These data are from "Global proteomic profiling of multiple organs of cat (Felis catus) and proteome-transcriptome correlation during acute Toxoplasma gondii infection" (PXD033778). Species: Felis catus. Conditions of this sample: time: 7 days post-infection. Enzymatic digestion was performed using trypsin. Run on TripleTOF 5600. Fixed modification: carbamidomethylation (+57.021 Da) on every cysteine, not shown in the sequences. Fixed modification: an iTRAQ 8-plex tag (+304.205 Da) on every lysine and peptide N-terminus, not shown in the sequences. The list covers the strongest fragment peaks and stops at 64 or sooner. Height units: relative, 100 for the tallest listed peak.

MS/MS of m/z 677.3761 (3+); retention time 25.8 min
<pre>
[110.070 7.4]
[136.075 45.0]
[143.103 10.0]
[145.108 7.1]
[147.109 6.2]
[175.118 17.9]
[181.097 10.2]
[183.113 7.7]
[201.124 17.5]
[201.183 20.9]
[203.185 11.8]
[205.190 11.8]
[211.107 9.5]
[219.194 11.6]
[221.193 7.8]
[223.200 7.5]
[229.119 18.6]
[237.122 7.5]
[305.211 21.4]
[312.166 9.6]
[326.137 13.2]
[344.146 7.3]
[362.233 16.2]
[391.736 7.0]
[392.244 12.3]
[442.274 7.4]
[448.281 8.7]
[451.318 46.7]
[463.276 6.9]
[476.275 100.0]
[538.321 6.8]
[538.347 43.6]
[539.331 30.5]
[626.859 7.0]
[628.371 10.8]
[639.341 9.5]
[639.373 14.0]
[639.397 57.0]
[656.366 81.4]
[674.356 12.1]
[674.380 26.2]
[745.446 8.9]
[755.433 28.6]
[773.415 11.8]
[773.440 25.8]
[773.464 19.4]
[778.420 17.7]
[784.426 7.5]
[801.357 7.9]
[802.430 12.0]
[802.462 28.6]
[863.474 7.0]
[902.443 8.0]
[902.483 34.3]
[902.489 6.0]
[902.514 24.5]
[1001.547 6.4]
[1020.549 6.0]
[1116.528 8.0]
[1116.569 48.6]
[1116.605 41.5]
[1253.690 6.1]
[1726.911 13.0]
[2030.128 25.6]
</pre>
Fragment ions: 175.118 -> y(1) +R; 442.274 -> y(4) +LPG; 539.331 -> y(5) +P; 391.736 -> y(7)(2+) +SR; 626.859 -> y(11)(2+); 784.426 -> y(14)(2+) +ISD; 392.244 -> b(1) +S; 463.276 -> b(2) +A; 778.420 -> b(5) +ISD; 1020.549 -> b(7) +IE; 312.166 -> y(3)-17; 305.211 -> intact tag
Plausible peptides:
1) SAISDIEVESRPLPGR (fairly high)
Modifications: only the fixed ones
Monoisotopic mass: 2029.1111 Da
Intensity explained: 13%
Source protein: Valine--tRNA ligase, mitochondrial (VARS2, A0ABI7YC56)
Species: Felis catus
Measured neutral mass: 2029.106 Da
Stretches of unproven order: I3-D5, I6-E7, V8-E9, S10-R11, L13-G15